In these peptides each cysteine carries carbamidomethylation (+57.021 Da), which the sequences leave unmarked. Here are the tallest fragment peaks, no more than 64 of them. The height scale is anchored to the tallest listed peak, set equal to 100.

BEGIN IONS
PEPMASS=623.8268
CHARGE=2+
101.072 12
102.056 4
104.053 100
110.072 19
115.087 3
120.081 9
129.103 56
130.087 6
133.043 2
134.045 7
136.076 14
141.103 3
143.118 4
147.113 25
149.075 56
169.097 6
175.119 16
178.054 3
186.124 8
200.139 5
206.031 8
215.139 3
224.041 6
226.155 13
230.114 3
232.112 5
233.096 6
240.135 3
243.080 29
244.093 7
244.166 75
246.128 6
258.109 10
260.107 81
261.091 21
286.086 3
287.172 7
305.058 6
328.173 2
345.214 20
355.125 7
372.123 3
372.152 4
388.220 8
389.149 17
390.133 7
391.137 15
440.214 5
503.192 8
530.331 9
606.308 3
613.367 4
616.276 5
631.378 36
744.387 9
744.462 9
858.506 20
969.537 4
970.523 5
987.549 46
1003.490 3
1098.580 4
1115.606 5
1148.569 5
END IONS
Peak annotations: y1 147.113, y2 244.166, y3 345.214, y5 530.331, y6 631.378, y7 744.462, y8 858.506, y9 987.549, y10 1115.606, b2 260.107, b3 389.149, b4 503.192, b5 616.276, b9 1003.490, y1-H2O 129.103, y1-NH3 130.087, y2-H2O 226.155, y6-H2O 613.367, y9-H2O 969.537, y9-NH3 970.523, y10-NH3 1098.580, b2-NH3 243.080, b3-NH3 372.123, a2 232.112, internal GK 186.124, internal IT 215.139, internal QE-CO 230.114, internal EN 244.093, internal QE 258.109, internal TGK 287.172, internal QEN 372.152, internal TGKT 388.220, imm Q 101.072, imm E 102.056, imm M 104.053
Best hit: MQENITGKTPK, probability 0.99
Modifications: none
Formula: C52H91N15O18S
Monoisotopic mass: 1245.6387 Da
Cleavages seen: 9 of 10
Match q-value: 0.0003
Protein match: Ribosomal L1 domain-containing protein 1 (Rsl1d1, Q8BVY0)
Neutral mass: 1245.639 Da
Residues whose order the peaks leave open: G7-K8

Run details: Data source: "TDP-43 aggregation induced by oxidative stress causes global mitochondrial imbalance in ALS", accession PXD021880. Sample origin: Mus musculus. Proteolysis: trypsin. For these measurements the instrument was Q Exactive HF. Fragment peaks have been charge-reduced to 1+ wherever their charge could be determined.